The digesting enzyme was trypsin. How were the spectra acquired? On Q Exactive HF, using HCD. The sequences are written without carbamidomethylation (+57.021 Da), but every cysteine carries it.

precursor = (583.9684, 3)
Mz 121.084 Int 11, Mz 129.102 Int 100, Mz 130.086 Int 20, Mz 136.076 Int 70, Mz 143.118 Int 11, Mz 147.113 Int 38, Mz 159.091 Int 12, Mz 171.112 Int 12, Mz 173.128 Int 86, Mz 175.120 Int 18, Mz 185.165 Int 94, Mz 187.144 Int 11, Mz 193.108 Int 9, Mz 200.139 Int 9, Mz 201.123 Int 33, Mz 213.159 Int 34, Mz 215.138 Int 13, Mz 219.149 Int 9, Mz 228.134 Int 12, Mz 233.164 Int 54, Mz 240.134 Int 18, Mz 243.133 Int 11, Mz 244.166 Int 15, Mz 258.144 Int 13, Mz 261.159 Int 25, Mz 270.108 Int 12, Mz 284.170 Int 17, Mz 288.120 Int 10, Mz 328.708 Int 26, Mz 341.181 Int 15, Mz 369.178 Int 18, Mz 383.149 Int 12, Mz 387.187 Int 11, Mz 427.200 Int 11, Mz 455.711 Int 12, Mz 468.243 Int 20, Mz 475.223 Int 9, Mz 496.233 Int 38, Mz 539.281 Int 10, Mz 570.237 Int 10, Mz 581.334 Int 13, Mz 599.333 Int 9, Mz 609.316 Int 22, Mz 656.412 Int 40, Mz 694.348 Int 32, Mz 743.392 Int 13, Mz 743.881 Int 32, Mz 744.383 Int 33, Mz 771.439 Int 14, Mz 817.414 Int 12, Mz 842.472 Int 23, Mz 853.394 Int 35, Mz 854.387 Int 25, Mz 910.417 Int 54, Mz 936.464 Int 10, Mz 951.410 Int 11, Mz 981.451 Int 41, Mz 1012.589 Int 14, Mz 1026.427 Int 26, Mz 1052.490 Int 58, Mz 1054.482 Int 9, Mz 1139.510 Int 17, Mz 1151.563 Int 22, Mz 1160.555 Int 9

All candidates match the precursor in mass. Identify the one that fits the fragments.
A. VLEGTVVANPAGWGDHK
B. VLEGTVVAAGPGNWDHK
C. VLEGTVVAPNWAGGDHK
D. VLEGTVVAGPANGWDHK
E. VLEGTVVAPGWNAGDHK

B fits best.

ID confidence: 99%
Explained peaks:
- 129.10: y1-H2O
- 130.09: y1-NH3
- 147.11: y1
- 159.09: imm(W)
- 185.17: a2
- 213.16: b2
- 240.13: GTV-H2O internal
- 258.14: GTV internal
- 270.11: EGT-H2O internal
- 284.17: y2
- 288.12: EGT internal
- 387.19: EGTV internal
- 427.20: y7++
- 455.71: y8++
- 581.33: b6-H2O
- 599.33: b6
- 853.39: y7
- 910.42: y8
- 981.45: y9
- 1052.49: y10
- 1151.56: y11